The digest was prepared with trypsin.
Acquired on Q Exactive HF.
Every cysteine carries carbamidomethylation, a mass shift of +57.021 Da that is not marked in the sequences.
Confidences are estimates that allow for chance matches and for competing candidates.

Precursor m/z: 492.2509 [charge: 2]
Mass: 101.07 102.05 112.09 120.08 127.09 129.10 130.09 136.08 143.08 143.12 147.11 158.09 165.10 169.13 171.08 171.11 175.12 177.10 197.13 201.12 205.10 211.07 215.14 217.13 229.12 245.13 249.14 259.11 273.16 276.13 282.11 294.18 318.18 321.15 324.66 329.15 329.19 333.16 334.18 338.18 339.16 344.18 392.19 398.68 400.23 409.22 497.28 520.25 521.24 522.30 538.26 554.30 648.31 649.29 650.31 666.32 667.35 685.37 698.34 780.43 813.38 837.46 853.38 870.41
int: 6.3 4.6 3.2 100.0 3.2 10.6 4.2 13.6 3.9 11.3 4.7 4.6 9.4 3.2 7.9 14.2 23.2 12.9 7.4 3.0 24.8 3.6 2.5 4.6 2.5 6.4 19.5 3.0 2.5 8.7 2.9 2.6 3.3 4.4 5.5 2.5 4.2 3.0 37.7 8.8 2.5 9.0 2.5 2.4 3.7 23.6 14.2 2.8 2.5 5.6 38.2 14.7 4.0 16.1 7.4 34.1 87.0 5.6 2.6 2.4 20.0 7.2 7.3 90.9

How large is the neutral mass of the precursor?
982.487 Da, where the mass equals 2 times (m/z − 1.00728).

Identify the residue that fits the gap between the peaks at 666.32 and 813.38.
Spacing 147.06 -> phenylalanine (F), residue mass 147.07.

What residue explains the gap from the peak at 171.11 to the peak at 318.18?
Here the gap is 147.07, a match for phenylalanine (F) with its residue mass of 147.07.

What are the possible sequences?
IGFQEAYR
Assignment confidence: 0.99
Other candidates: -

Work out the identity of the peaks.
Imm-Q = 101.07, Imm-E = 102.05, Imm-R-NH3 = 112.09, Imm-F = 120.08, Imm-Y = 136.08, a2+ = 143.12, y1-NH3+ = 158.09, b2+ = 171.11, y1+ = 175.12, internal-GF-CO = 177.10, internal-GF = 205.10, internal-FQ = 276.13, b3+ = 318.18, y2-NH3+ = 321.15, y5-H2O++ = 324.66, internal-QEA = 329.15, internal-GFQ = 333.16, y2+ = 338.18, y3-NH3+ = 392.19, y6-NH3++ = 398.68, y3+ = 409.22, y4-H2O+ = 520.25, y4+ = 538.26, y5-H2O+ = 648.31, y5-NH3+ = 649.29, y5+ = 666.32, y6+ = 813.38, y7-NH3+ = 853.38, y7+ = 870.41

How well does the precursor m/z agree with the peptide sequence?
Calculated m/z 492.2509 implies an error of 0.0 ppm.

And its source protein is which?
Osteocalcin (BGLAP, P02818), residues 87 to 94.

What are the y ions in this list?
y1, y2, y3, y4, y5, y6 and y7.